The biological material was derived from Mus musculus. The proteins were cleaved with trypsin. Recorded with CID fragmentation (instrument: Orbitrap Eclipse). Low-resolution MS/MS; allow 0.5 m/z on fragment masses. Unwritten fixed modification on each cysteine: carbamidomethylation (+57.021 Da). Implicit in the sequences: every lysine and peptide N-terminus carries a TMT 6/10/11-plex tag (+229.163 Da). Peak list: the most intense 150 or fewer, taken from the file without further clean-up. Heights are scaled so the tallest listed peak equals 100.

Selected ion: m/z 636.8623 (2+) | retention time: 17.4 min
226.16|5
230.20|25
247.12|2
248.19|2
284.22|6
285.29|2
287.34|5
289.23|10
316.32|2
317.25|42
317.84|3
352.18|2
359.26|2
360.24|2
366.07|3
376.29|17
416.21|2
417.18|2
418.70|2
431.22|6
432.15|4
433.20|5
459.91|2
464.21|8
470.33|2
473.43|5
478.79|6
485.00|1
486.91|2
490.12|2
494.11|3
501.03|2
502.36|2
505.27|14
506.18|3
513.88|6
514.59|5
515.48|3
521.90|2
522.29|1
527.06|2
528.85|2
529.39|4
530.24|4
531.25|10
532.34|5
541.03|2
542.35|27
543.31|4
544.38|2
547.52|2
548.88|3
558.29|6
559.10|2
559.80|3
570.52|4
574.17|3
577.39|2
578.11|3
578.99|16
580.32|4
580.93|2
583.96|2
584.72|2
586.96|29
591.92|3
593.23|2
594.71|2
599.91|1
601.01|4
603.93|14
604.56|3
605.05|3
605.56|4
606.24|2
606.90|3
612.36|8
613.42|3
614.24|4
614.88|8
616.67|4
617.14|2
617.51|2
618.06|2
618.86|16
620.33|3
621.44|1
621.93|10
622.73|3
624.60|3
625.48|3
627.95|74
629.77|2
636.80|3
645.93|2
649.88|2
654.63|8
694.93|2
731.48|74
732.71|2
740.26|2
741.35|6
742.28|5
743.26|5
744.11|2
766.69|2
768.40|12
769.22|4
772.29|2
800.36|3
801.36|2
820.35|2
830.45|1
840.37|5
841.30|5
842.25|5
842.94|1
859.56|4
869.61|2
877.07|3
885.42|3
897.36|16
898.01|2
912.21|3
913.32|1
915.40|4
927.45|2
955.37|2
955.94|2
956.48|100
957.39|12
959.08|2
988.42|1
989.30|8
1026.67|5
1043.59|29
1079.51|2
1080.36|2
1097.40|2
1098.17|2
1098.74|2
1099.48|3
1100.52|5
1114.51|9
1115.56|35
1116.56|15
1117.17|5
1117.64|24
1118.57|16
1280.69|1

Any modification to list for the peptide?
No reportable modification.

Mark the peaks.
376.29  y1
505.27  y2
731.48  y4
859.56  y5
956.48  y6
317.25  b1
542.35  b3
768.40  b5
897.36  b6
289.23  a1
627.95  precursor-H2O²⁺
506.18  y2 M+1
543.31  b3 M+1
769.22  b5 M+1
957.39  y6 M+1

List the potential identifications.
SPQPEEK (confidence 85%)

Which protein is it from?
Proliferation marker protein Ki-67 (Mki67, E9PVX6), residues 2649 to 2655.

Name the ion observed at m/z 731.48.
The ion y4 accounts for m/z 731.48: the last 4 residues (PEEK), charge 1+.

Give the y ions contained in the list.
y1, y2, y4, y5 and y6.

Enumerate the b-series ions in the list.
b1, b3, b5 and b6.